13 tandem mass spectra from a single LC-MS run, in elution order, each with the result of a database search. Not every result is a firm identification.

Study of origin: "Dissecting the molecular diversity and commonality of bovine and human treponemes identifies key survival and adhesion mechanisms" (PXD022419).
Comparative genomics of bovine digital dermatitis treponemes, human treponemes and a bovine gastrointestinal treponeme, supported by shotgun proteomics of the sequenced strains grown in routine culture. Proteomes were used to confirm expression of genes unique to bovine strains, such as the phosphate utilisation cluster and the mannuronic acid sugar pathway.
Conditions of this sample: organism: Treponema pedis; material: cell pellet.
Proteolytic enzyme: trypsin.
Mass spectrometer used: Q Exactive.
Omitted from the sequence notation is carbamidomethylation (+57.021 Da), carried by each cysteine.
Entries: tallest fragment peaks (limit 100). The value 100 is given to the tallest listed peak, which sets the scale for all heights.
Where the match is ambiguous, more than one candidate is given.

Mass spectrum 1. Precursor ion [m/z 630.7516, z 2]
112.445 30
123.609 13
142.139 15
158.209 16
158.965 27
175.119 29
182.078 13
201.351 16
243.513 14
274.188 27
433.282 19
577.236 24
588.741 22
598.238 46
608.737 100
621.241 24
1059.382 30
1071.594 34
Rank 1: unknown

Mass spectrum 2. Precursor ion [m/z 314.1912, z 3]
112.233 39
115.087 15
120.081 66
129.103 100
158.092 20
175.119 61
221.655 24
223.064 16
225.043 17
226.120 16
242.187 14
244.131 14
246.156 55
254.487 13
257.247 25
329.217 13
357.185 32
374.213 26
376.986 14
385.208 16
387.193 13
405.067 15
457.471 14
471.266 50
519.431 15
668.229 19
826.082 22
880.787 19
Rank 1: LKDIPQAR
Certainty: 95%
Lower-ranked matches: none
Molecular formula: C41H73N13O12
Monoisotopic mass: 939.5502 Da
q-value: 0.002
Residues the ladder does not order: L1-K2, D3-I4
Labelled peaks:
158.09  y1-NH3
175.12  y1
242.19  b2
246.16  y2
329.22  a3
357.19  y3-NH3
374.21  y3
471.27  y4

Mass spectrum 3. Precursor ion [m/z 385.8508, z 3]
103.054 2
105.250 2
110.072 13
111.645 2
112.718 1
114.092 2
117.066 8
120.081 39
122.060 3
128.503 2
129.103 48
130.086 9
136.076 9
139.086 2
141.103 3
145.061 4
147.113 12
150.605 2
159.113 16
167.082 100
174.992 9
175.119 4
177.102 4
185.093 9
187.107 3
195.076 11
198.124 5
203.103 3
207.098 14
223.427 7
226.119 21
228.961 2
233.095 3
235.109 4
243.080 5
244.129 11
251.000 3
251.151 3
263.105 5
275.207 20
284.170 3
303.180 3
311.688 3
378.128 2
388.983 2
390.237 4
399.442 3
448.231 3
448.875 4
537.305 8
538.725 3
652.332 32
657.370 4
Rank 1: EMGSVDFDKK
Certainty: 99%
Lower-ranked matches: none
Molecular formula: C49H78N12O18S
Monoisotopic mass: 1154.5278 Da
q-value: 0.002
Residues the ladder does not order: E1-M2, G3-V5
Labelled peaks:
120.08  immonium F
129.10  y1-H2O
130.09  y1-NH3
147.11  y1
187.11  y3-NH3++
226.12  internal GSV-H2O
233.10  a2
243.08  b2-H2O
244.13  internal GSV
275.21  y2
378.13  internal DFD
390.24  y3
448.23  y8++
537.31  y4
652.33  y5

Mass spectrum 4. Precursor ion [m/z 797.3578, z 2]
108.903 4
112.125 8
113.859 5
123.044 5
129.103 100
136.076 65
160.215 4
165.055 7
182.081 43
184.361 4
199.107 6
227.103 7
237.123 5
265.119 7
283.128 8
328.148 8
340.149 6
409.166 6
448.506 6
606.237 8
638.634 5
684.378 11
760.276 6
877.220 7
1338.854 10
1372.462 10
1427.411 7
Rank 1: unknown

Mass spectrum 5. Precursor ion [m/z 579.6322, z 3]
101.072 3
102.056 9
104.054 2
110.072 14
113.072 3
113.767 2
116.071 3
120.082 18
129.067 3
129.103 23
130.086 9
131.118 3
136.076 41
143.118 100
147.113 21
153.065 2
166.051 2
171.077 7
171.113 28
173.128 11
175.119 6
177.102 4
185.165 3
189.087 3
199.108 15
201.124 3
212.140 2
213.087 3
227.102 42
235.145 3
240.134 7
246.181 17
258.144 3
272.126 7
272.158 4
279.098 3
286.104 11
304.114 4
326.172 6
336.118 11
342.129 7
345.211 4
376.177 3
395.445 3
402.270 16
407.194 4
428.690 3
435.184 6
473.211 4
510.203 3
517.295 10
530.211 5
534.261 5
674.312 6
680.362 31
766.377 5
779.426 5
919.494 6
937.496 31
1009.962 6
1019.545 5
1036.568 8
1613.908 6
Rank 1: no reliable match
Part of the spectrum fits: GITSDPEVGTVYDGVVK (3+, m/z 579.30): y1 147.11, b2 171.11, y2 246.18, b3 272.16, y4 402.27, y5 517.30, y6 680.36, y7 779.43, y9 937.50, y10 1036.57

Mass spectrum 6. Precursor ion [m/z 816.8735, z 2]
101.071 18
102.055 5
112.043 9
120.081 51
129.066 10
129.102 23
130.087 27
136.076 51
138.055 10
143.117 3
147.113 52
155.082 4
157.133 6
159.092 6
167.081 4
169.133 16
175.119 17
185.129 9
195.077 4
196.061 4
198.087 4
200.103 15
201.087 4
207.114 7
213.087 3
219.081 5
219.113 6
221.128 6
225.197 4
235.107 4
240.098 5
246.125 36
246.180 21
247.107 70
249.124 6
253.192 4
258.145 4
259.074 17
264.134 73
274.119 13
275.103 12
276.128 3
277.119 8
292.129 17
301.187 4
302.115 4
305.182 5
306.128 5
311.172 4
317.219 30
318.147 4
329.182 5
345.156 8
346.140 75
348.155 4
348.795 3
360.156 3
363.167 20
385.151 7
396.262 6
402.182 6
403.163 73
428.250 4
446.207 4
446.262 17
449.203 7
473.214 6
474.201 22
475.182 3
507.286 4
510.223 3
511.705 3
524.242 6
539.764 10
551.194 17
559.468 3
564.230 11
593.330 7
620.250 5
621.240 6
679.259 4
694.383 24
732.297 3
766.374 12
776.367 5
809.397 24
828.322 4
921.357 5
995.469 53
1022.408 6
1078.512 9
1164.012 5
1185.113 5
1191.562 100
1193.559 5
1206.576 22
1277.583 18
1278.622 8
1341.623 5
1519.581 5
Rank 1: QYAGAM(ox)WDTFEAVK
Certainty: 99%
Lower-ranked matches: none
Molecular formula: C74H105N17O23S
Monoisotopic mass: 1631.7290 Da
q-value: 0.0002
Residues the ladder does not order: Q1-Y2, G4-W7
Labelled peaks:
101.07  a1
102.06  immonium E
120.08  immonium F
129.07  internal AG
129.10  y1-H2O
130.09  y1-NH3
136.08  immonium Y
147.11  y1
159.09  immonium W
200.10  internal AGA
201.09  internal EA
207.11  internal YA-CO
219.08  internal AM(ox)
221.13  internal TF-CO
235.11  internal YA
246.18  y2
249.12  internal TF
264.13  a2
274.12  b2-H2O
275.10  b2-NH3
277.12  internal FE
292.13  b2
302.12  internal WD
317.22  y3
345.16  b3-H2O
346.14  b3-NH3
348.16  internal FEA
363.17  b3
402.18  b4-H2O
403.16  b4-NH3
428.25  y4-H2O
446.26  y4
449.20  internal TFEA
473.21  b5-H2O
474.20  b5-NH3
593.33  y5
620.25  b6-H2O
621.24  b6-NH3
694.38  y6
809.40  y7
921.36  b8-H2O
1022.41  b9-H2O
1206.58  y11-CH4SO
1341.62  y12

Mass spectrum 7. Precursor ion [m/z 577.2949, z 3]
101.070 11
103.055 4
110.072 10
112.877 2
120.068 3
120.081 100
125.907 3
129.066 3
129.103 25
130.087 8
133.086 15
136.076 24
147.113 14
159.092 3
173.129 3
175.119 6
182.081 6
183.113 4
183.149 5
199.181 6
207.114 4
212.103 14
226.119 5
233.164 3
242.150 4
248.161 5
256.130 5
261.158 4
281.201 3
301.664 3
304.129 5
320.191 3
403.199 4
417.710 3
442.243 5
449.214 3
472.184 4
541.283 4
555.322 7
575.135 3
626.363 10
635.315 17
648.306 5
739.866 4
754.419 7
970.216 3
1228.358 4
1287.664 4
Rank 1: not identified

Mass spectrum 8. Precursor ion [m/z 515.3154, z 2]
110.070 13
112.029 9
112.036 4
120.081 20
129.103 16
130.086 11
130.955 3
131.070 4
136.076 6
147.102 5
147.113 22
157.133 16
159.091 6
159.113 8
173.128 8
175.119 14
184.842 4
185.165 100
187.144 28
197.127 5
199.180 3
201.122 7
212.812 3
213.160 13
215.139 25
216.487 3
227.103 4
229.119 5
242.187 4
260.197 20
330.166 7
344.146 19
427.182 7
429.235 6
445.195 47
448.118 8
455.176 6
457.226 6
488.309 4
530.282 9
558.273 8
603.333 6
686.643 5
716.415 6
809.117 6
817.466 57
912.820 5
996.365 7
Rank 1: LVTLDDIIK
Certainty: 95%
Lower-ranked matches: none
Molecular formula: C47H84N10O15
Monoisotopic mass: 1028.6118 Da
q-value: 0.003
Residues the ladder does not order: L1-V2, D6-I7
Labelled peaks:
129.10  y1-H2O
130.09  y1-NH3
147.11  y1
185.17  a2
213.16  b2
242.19  y2-H2O
260.20  y2
330.17  internal TLD
344.15  internal LDD
429.24  internal VTLD
445.20  internal TLDD
457.23  internal LDDI
488.31  y4
603.33  y5
716.42  y6
817.47  y7

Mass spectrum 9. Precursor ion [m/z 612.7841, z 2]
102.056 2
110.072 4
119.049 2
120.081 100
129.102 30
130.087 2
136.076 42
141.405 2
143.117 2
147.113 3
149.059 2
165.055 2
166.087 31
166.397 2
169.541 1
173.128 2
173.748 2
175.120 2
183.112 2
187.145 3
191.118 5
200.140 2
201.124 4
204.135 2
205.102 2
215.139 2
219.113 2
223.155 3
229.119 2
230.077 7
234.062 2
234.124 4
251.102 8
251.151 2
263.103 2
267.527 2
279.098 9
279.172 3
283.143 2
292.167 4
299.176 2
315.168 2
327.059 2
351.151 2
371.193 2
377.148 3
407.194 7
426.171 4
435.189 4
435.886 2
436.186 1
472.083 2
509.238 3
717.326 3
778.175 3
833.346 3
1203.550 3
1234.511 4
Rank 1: YKDYFDNLF
Certainty: 60%
Lower-ranked matches: none
Labelled peaks:
120.08  immonium F
136.08  immonium Y
166.09  y1
230.08  internal DN
251.10  internal DY-CO
263.10  internal FD
279.10  internal DY
279.17  y2
292.17  b2
377.15  internal FDN
407.19  b3
717.33  b5

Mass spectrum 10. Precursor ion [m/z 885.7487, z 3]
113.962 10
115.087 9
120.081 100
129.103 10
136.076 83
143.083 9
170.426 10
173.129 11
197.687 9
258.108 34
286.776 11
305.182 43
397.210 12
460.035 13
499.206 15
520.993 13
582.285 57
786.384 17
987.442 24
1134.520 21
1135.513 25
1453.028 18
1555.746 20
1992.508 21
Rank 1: unassigned

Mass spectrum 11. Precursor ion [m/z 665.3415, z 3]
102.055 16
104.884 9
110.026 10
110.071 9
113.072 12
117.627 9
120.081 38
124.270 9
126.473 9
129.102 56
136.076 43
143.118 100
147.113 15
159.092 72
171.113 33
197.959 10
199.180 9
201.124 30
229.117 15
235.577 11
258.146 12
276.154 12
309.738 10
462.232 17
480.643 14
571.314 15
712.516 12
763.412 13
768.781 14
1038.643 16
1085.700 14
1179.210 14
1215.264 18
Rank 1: unidentified

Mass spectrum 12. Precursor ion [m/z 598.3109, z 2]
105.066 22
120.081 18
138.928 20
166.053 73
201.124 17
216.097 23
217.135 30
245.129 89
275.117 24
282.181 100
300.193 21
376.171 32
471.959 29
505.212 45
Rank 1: LSVIPFMEIM(ox)
Certainty: 50%
Lower-ranked matches: LSVIPFM(ox)EIM (prob. 5%)
Labelled peaks (first sequence):
120.08  immonium F
166.05  y1
201.12  b2
217.14  internal PF-CO
245.13  internal PF
282.18  b3-H2O
300.19  b3
376.17  internal PFM
505.21  internal PFME

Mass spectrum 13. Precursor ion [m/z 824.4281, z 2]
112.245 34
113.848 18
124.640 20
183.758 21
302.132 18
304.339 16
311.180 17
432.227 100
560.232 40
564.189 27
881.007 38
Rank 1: (pyro)-QFSVDVFPVTIPMGK
Certainty: 60%
Lower-ranked matches: none
Labelled peaks:
432.23  y4
560.23  b5